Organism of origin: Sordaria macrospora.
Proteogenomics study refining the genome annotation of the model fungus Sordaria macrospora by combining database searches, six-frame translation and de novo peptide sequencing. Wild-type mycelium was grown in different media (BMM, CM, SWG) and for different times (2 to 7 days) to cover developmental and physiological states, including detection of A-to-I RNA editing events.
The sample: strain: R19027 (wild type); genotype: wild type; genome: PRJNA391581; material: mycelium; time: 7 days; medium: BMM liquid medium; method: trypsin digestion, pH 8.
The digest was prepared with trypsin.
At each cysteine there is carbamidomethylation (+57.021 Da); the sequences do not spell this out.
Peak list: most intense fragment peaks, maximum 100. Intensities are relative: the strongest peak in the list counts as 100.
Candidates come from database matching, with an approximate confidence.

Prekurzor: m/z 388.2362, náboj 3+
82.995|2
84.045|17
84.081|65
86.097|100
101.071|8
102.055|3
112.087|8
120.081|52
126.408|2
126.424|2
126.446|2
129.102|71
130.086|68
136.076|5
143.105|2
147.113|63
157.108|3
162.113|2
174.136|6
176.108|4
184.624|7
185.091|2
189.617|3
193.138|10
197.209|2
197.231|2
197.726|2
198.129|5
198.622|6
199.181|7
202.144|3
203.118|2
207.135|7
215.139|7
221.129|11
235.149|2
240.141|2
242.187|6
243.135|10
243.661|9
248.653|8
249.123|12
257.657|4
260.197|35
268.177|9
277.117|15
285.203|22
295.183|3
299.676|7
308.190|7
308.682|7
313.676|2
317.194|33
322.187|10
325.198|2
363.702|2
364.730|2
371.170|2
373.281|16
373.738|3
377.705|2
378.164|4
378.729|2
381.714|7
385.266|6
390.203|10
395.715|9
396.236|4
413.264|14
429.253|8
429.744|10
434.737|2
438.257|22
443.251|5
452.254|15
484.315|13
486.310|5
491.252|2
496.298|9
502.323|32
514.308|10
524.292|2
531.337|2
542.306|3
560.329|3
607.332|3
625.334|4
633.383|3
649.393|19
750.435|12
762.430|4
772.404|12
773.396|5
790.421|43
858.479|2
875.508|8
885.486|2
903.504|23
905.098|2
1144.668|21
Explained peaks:
immonium E-H2O	84.05
immonium K-NH3	84.08
immonium L/I	86.10
immonium Q	101.07
immonium E	102.06
immonium R-NH3	112.09
immonium F	120.08
y1-H2O	129.10
y1-NH3	130.09
b2++	143.11
y1	147.11
b3-H2O++	198.13
b3-NH3++	198.62
b3++	207.14
internal-EI-CO	215.14
internal-TF-CO	221.13
y2-H2O	242.19
internal-EI	243.14
b4-H2O++	248.65
internal-TF	249.12
b4++	257.66
y2	260.20
b2-NH3	268.18
internal-FE	277.12
b2	285.20
b5-H2O++	322.19
y5++	325.20
y3	373.28
internal-TFE	378.16
a3	385.27
internal-FEI	390.20
b6++	395.72
b3-NH3	396.24
b3	413.26
b7-H2O++	443.25
b7++	452.25
y4-H2O	484.32
internal-TFEI	491.25
b4-H2O	496.30
y4	502.32
b4	514.31
y5	649.39
y6	750.44
a6	762.43
b6-H2O	772.40
b6-NH3	773.40
b6	790.42
a7	875.51
b7-H2O	885.49
b7	903.50
Call: RKQTFEILK
Certainty: 0.99
Runners-up: n/a
Modified residues: none
Molecular formula: C53H91N15O14
Calculated mass: 1161.6870 Da
Mass error: -0.2 ppm
Share of listed intensity explained: 78%
Bonds covered: 7 of 8
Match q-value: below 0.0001
Protein: Importin N-terminal domain-containing protein (SMACR_05388, A0A8S8ZIZ8)
Taxon: Sordaria macrospora
Neutral mass: 1161.687 Da